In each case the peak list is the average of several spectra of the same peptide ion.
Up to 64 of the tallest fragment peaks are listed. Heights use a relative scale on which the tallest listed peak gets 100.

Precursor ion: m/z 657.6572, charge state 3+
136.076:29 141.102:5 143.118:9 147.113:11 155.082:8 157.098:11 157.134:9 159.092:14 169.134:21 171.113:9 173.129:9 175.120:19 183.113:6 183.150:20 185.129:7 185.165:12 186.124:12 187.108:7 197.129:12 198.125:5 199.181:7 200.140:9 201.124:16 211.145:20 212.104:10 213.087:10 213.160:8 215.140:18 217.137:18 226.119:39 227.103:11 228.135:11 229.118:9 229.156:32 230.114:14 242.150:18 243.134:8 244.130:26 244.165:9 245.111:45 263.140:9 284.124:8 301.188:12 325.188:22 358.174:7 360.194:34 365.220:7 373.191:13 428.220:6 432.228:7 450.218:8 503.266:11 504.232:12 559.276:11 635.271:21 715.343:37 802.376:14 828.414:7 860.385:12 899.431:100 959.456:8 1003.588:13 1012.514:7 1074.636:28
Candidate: LMQMMPQVLPSPDAMGPK
Confidence in the match: almost certain, 99%
Alternatives: -
Modifications: none
Calculated mass: 1969.9498 Da
Source protein: Cell shape-determining protein MreC (mreC, P16926)
Position in protein: 293-310
Protein's organism: Escherichia coli
Fragment ions:
147.113  y1
217.137  a2
244.165  y2
284.124  int PDA
301.188  y3
325.188  int PQV
358.174  y7^2
373.191  b3
432.228  y4
450.218  y9^2
503.266  y5
504.232  b4
635.271  b5
715.343  y7
802.376  y8
860.385  b7
899.431  y9
959.456  b8
1012.514  y10

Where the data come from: Sample: Escherichia coli. Fragmentation technique: HCD.